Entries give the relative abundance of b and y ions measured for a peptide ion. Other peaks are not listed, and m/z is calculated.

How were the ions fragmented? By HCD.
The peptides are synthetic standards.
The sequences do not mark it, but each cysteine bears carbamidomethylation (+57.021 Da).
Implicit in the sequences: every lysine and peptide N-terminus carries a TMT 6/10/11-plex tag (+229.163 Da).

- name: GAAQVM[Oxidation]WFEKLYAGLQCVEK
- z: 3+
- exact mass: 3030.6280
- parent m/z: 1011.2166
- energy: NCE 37
376.276/9999 "y1"; 557.324/8642 "b4"
656.393/5761 "b5"; 505.318/4914 "y2"
429.266/4746 "b3"; 1062.582/4575 "y7"
764.417/4067 "y4"; 358.229/3728 "b2"
1296.682/3388 "y9"; 892.476/3220 "y5"
604.387/2712 "y3"; 1133.619/2541 "y8"
1005.560/2373 "y6"; 811.942/2033 "b10^2"
287.192/1864 "b1"; 868.484/1864 "b11^2"
884.016/1864 "y11^2"; 1134.616/1864 "b16^2"
803.428/1694 "b6"; 1022.071/1186 "y13^2"
1115.111/1186 "y14^2"; 120.081/1017 "imm F"
948.537/1017 "y12^2"

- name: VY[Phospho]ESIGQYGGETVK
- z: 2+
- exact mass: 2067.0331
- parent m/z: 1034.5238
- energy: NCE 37
376.276/9999 "y1"; 329.239/5400 "b1"
576.392/3200 "y3"; 819.477/2800 "y6"
475.344/2600 "y2"; 701.311/2400 "b3"
788.343/2199 "b4"; 982.541/2199 "y7"
572.268/1999 "b2"; 1167.621/1999 "y9"
1086.507/1500 "b7"; 901.427/1200 "b5"
762.456/1100 "y5"; 958.448/1100 "b6"
1367.737/700 "y11"; 705.434/600 "y4"
1110.599/500 "y8"; 1249.570/500 "b8"
1280.705/400 "y10"; 1306.592/300 "b9"
1492.656/300 "b11"; 1496.779/300 "y12"
1363.613/200 "b10"; 1739.809/100 "y13"

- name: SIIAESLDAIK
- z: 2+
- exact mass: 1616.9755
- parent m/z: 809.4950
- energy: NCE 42
317.202/9999 "b1"; 430.286/9599 "b2"
376.276/8300 "y1"; 543.370/6201 "b3"
560.397/6098 "y3"; 614.407/3798 "b4"
743.450/3200 "b5"; 1058.593/3100 "b8"
489.360/2500 "y2"; 830.482/1899 "b6"
675.424/1700 "y4"; 875.540/1300 "y6"
1075.620/1300 "y8"; 1129.630/1000 "b9"
788.508/700 "y5"; 1004.583/600 "y7"
1188.704/600 "y9"; 943.566/400 "b7"
1242.714/300 "b10"; 1301.788/200 "y10"

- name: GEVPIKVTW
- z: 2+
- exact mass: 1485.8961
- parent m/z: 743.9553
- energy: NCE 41
416.234/9999 "b2"; 515.303/6298 "b3"
541.852/3200 "b6^2"; 972.608/2099 "y6"
725.440/1700 "b5"; 612.355/1400 "b4"
762.471/1300 "y4"; 287.192/1200 "b1"
591.387/900 "b7^2"; 641.910/300 "b8^2"
1071.676/300 "y7"; 205.097/200 "y1"
306.145/200 "y2"; 875.555/200 "y5"
1082.697/200 "b6"

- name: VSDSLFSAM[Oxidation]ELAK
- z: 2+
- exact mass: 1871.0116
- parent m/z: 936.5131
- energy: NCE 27
531.298/9999 "b3"; 376.276/5000 "y1"
329.239/3332 "b1"; 447.313/3332 "y2"
731.414/3332 "b5"; 878.482/3332 "b6"
1341.729/3332 "y10"; 560.397/1666 "y3"
994.544/1666 "y7"

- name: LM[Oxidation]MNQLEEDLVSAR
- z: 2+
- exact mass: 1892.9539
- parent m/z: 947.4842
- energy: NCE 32
545.341/9999 "y5"; 343.254/4799 "b1"
175.119/2800 "y1"; 1349.628/2400 "b9"
660.367/1899 "y6"; 789.410/1899 "y7"
1404.679/1600 "y12"; 333.188/1400 "y3"
918.453/1400 "y8"; 1031.537/1400 "y9"
1273.638/1400 "y11"; 490.290/1300 "b2"
863.432/1300 "b5"; 976.516/1100 "b6"
1105.558/900 "b7"; 1159.595/900 "y10"
246.156/700 "y2"; 621.330/700 "b3"
735.373/700 "b4"; 1551.714/700 "y13"
1462.712/600 "b10"; 432.257/500 "y4"
1234.601/400 "b8"; 1561.780/300 "b11"
1719.849/200 "b13"; 1648.812/100 "b12"

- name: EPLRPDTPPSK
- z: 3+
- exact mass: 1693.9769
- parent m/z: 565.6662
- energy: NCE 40
469.269/9999 "b6^2"; 359.213/4699 "b1"
560.361/4099 "y3"; 657.413/3798 "y4"
758.461/1800 "y5"; 363.229/1600 "b4^2"
329.210/1500 "y4^2"; 376.276/1400 "y1"
463.308/1200 "y2"; 569.350/1100 "b3"
456.266/1000 "b2"; 668.893/900 "y10^2"
280.684/800 "y3^2"; 519.793/600 "b7^2"
937.530/400 "b6"; 970.541/400 "y7"
725.451/200 "b4"

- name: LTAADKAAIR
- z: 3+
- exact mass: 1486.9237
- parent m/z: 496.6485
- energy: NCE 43
175.119/9999 "y1"; 394.271/5200 "y5^2"
565.353/4599 "b7^2"; 529.834/4399 "b6^2"
343.254/3100 "b1"; 600.871/2700 "b8^2"
701.403/2600 "b5"; 515.339/2199 "b3"
573.346/2199 "y9^2"; 444.302/1700 "b2"
586.376/1200 "b4"; 657.413/1100 "b9^2"
430.277/900 "y4"; 522.822/800 "y8^2"
288.203/700 "y2"; 359.240/700 "y3"
973.599/400 "y7"; 1044.636/400 "y8"
1145.684/400 "y9"; 451.785/300 "y6^2"
902.562/300 "y6"; 787.535/200 "y5"
1129.698/200 "b7"

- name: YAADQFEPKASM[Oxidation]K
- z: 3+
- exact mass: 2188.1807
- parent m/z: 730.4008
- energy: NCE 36
650.335/9999 "b4"; 1054.504/6874 "b7"
568.349/4375 "y6^2"; 778.393/4375 "b5"
393.234/3750 "b1"; 925.462/3125 "b6"
376.276/2500 "y1"; 464.271/2500 "b2"
754.911/2500 "b9^2"; 535.308/1875 "b3"
790.430/1875 "b10^2"; 770.434/1250 "y9^2"
833.946/1250 "b11^2"; 898.984/1250 "y12^2"
610.343/625 "y3"; 681.380/625 "y4"
863.466/625 "y11^2"

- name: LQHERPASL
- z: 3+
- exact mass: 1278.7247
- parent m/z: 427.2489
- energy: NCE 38
110.071/9999 "imm H"; 471.313/8900 "b2"
343.254/6899 "b1"; 132.102/4299 "y1"
447.261/3300 "b5^2"; 672.367/3300 "y6"
531.306/2400 "b7^2"; 219.134/1899 "y2"
543.325/1899 "y5"; 369.211/1400 "b4^2"
304.690/1300 "b3^2"; 495.788/1300 "b6^2"
608.372/1200 "b3"; 809.426/1000 "y7"
405.217/900 "y7^2"; 574.822/900 "b8^2"
737.414/900 "b4"; 387.224/800 "y4"